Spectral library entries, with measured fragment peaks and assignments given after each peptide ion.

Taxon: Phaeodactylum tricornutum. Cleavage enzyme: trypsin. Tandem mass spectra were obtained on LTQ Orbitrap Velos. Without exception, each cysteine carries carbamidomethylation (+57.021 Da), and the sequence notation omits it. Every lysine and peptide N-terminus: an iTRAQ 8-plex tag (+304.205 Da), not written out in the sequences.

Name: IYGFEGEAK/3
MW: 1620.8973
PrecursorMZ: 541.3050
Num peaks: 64
102.055 52 E immonium
136.076 55 Y immonium
141.066 6
141.094 10
143.101 10
145.108 11
147.109 10
157.098 6
159.076 10 int EG-CO
161.111 6
169.061 6 int EG-H2O
170.100 13
175.119 10
177.102 14 int GF-CO
183.149 6
187.071 26 int EG
187.127 16
201.184 22
203.184 12
205.098 8 int GF
205.190 6
219.194 32
221.194 18
223.201 9
233.132 6
239.063 7
246.155 6
261.680 10 y2++
277.118 11 int FE
298.103 9
305.208 31 tag ion
319.695 7
334.139 11 int GFE
359.239 6
390.298 11 a1+
418.293 82 b1+
434.251 12
450.312 6
451.315 94 y1+
472.325 6
476.277 10
505.288 11
511.796 23
522.352 82 y2+
547.334 7
553.355 6
568.337 9
581.357 30 b2+
637.376 6
638.377 100 b3+
651.392 12 y3+
708.416 51 y4+
715.407 12
733.399 8
757.453 20 a4+
778.405 7
785.446 49 b4+
819.445 9 y5-H2O+
837.457 10 y5+
862.441 11
886.485 6
914.490 24 b5+
971.510 23 b6+
1100.549 12 b7+
Match confidence: very strong

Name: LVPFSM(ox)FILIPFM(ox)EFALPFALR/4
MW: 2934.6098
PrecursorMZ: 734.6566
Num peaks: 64
175.119 11 y1+
217.132 10 int PF-CO
226.119 9
245.128 13 int PF
253.080 41
255.086 33
277.085 7 int M(ox)E
302.184 14 y5++
305.207 8
324.104 10
340.110 8
342.118 8
345.225 11
374.243 8 int FIL
392.163 27 int PFM(ox)
418.294 25 b1+
435.187 9
437.192 9
461.183 10
489.277 16 y4-NH3+
506.321 8
516.361 8
517.362 97 b2+
521.206 27 int PFM(ox)E
571.390 11
571.812 9
601.408 9
602.478 11
603.360 100 y5+
614.359 7
618.427 8
628.359 19
668.272 7 int PFM(ox)EF
670.456 15
711.415 10
711.896 11
716.444 22 y6+
727.878 43 y12++
739.314 10 int PFM(ox)EFA
761.483 14 b4+
783.548 22
784.417 10 y13++
787.481 43 y7+
830.513 10 b5-H2O+
852.408 9
882.574 12
896.642 14
915.558 28
934.555 16 y8+
965.512 8
995.545 27 b6+
1014.632 27
1063.592 26 y9+
1066.733 8
1127.717 11
1142.619 26 b7+
1143.599 7
1210.630 7 y10+
1214.752 31
1292.850 7
1369.809 9
1454.746 17 y12+
1455.727 9
1481.891 16 b10+
Match confidence: very strong

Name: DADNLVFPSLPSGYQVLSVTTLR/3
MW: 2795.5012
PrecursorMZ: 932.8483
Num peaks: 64
136.076 10 Y immonium
157.097 7 int PS-CO
167.082 17 int PS-H2O
175.119 13 y1+
185.092 14 int PS
201.184 9
219.194 12
221.194 6
280.166 11
305.210 7 tag ion
314.150 12 int FPS-H2O
332.160 10 int FPS
417.216 12
418.292 8
420.237 10 b1+
451.314 29
466.753 12
490.296 12 y4+
521.766 6
533.236 9 int PSGYQ
564.396 6
606.302 10 b3+
638.409 6
673.921 6
676.398 19 y6+
710.894 15 y13++
720.342 41 b4+
731.448 14
745.390 6
766.963 36
774.539 14
780.483 5
789.480 18 y7+
805.431 13 a5+
823.507 19
832.424 5
833.429 74 b5+
875.590 8
878.549 12
879.044 18
879.564 6
888.547 13 y8+
899.962 10
904.508 8
915.468 6 b6-NH3+
1016.617 11 y9+
1038.650 8
1060.550 6
1079.567 56 b7+
1153.684 8
1154.679 11
1155.666 7
1236.689 14 y11+
1237.718 6
1245.651 11 b9-H2O+
1263.623 5
1323.743 11 y12+
1358.726 8 b10-H2O+
1376.740 12 b10+
1377.723 5
1403.762 5 y13-NH3+
1420.778 100 y13+
1717.920 11 y16+
1718.967 15
Match confidence: strong